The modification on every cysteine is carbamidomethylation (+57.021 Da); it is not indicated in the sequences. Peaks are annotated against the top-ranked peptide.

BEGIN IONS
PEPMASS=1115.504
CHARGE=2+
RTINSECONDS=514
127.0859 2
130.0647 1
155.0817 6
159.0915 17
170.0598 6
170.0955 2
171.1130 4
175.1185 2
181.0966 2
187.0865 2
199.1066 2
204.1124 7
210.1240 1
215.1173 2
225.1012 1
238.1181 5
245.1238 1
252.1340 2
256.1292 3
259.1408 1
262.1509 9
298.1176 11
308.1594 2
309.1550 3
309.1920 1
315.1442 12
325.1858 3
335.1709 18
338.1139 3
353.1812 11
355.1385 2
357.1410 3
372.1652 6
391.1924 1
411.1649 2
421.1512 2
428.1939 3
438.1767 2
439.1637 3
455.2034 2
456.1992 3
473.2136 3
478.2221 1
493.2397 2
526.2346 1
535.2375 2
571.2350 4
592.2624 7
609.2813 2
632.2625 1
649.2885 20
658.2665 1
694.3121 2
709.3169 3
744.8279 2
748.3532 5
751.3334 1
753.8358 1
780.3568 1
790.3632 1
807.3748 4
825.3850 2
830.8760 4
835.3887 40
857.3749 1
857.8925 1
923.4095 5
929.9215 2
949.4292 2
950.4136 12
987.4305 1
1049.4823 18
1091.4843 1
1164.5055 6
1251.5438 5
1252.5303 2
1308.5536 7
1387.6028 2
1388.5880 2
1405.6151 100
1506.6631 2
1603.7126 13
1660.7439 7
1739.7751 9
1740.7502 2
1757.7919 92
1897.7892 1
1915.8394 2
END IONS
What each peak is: 127.0859 [int. PG-CO] | 155.0817 [int. PG] | 159.0915 [imm(W)] | 171.1130 [int. TP-CO] | 175.1185 [y1] | 181.0966 [int. TP-H2O] | 199.1066 [int. TP] | 238.1181 [int. GTP-H2O] | 245.1238 [y2-NH3] | 252.1340 [int. PGP] | 256.1292 [int. GTP] | 262.1509 [y2] | 298.1176 [b2-NH3] | 315.1442 [b2] | 353.1812 [int. TPGP] | 355.1385 [b3-NH3] | 357.1410 [int. PGSD] | 372.1652 [b3] | 391.1924 [y3] | 455.2034 [b4-H2O] | 473.2136 [b4] | 478.2221 [y4] | 571.2350 [int. PGSDVD] | 592.2624 [y6] | 609.2813 [b6-H2O] | 632.2625 [y7-NH3] | 649.2885 [y7] | 694.3121 [y15-H2O^2] | 744.8279 [y16-H2O^2] | 748.3532 [y8] | 753.8358 [y16^2] | 807.3748 [b8-H2O] | 825.3850 [b8] | 830.8760 [y18^2] | 835.3887 [y9] | 929.9215 [y20^2] | 949.4292 [y21-H2O^2] | 950.4136 [y10] | 1049.4823 [y11] | 1164.5055 [y12] | 1251.5438 [y13] | 1308.5536 [y14] | 1387.6028 [y15-H2O] | 1388.5880 [y15-NH3] | 1405.6151 [y15] | 1506.6631 [y16] | 1603.7126 [y17] | 1660.7439 [y18] | 1739.7751 [y19-H2O] | 1740.7502 [y19-NH3] | 1757.7919 [y19] | 1915.8394 [y21]
Assignment: WQGTPGPTPGSDVDSVGGGSESR (very strong)
Mods: none; Calculated mass: 2228.9934 Da; Explained intensity: 84%; Backbone bonds with an ion: 20 of 22; Observed mass: 2228.993 Da; Order not shown by the fragments: W1-Q2

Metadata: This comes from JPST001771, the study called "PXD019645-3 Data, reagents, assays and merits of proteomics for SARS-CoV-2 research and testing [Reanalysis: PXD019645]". Sample details: material: cells. Digestion was done with trypsin. What were the spectra measured on? Orbitrap Fusion Lumos.